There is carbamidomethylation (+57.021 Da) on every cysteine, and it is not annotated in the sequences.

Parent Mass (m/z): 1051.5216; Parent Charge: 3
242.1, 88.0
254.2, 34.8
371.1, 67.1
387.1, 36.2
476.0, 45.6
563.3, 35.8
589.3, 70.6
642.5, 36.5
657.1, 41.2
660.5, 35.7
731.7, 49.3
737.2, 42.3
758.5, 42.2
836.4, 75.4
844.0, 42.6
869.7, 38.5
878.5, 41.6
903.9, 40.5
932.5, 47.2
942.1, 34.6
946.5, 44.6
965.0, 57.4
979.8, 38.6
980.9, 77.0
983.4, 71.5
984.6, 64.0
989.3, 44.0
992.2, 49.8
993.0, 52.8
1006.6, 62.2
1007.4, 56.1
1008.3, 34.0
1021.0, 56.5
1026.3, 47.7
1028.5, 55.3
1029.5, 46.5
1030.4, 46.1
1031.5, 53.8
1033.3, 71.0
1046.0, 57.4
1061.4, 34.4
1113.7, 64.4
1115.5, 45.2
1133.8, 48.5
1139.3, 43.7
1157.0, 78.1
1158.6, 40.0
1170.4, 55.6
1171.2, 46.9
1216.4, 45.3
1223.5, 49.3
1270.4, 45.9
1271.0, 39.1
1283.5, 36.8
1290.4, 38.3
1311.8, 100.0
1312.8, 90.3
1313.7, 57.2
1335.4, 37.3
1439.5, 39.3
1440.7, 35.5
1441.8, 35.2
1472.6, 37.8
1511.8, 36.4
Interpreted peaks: y5+ at 660.5; y7+ +AF at 878.5; y8+ +Q at 1006.6; y18++ at 1021.0; y20++ +AN at 1113.7; y21++ +I at 1170.4; y23++ +SL at 1270.4; b2+ +LQ at 242.1; b3+ +E at 371.1
Putative IDs:
1. LQELESLIANLGTGDEM[Oxidation]VTDQAFEDRLK as its M+1 isotope 0.40
2. LQELESLIANLGTGDEM[Oxidation]VTDQ[Deamidated]AFEDRLK 0.35
3. other 0.25
The 1 Da shift has two readings: isotope or deamidation.

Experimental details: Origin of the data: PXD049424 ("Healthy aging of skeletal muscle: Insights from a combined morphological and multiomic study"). In terms of species, the sample is from Homo sapiens. Sample conditions: material: skeletal muscle biopsy; clinical group: healthy (no neuromuscular disorder); extract: whole tissue protein lysate, tryptic digest. Protein cleavage by trypsin. Instrument: Orbitrap Fusion Lumos (fragmentation by HCD). Fragments were measured at unit resolution, so match them within 0.5 m/z.